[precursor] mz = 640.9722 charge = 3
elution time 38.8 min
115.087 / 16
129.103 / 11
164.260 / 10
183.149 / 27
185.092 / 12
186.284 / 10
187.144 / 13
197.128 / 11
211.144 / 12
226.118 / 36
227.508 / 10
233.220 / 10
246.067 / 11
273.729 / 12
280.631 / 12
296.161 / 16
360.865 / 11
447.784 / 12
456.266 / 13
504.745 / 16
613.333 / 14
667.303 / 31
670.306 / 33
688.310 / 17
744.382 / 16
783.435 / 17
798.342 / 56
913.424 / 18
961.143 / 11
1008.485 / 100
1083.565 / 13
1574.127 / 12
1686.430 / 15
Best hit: EKDDLSPQPLMTDFER (90%)
Mods: none
Monoisotopic mass: 1919.8935 Da
Precursor error: +0.7 ppm
Protein match: Intermembrane lipid transfer protein VPS13D (VPS13D, Q5THJ4)
Protein positions: 1133-1148
Precursor neutral mass: 1919.895 Da
Fragment ions:
ion	m/z
internal-PL-CO	183.15
internal-SP	185.09
internal-PL	211.14
y3++	226.12
y8++	504.75
y5	667.30
b6-H2O	670.31
b6	688.31
y6	798.34
b8	913.42
y8	1008.49

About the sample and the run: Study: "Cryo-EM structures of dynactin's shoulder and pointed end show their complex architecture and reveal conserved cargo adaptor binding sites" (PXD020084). The material is from Homo sapiens. Recorded for this sample: run type: fraction series; material: purified dynactin complex from brain; treatment: BS3 crosslinking; dose: 1.5 mM BS3; time: 2 hours crosslinking at 4 °C; extract: strong cation exchange crosslink enrichment; fraction: SCX fractions 16-17. The proteins had been digested by trypsin. These spectra were measured on Orbitrap Fusion Lumos.